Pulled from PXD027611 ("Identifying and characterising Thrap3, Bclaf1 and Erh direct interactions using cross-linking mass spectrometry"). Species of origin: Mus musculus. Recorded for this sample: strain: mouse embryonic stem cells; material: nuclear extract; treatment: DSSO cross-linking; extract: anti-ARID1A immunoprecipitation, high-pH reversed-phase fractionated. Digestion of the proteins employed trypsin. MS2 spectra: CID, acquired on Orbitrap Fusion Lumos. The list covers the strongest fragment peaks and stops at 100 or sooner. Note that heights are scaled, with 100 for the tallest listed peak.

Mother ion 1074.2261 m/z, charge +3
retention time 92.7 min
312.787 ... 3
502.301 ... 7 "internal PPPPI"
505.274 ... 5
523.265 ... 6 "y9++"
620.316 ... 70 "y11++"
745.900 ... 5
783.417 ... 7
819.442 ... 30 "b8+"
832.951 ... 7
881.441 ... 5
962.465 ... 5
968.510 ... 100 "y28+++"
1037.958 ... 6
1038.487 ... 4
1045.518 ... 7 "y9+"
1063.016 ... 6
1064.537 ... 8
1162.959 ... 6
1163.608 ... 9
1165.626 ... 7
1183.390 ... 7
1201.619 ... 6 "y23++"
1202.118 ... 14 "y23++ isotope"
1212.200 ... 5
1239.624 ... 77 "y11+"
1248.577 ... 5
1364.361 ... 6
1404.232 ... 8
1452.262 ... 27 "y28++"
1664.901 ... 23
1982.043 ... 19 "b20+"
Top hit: M[Oxidation]GLPPPPIPPPPPLSSSFGVPPPPPGIHYQH
Probability correct: 60%
Observed mass: 3219.656 Da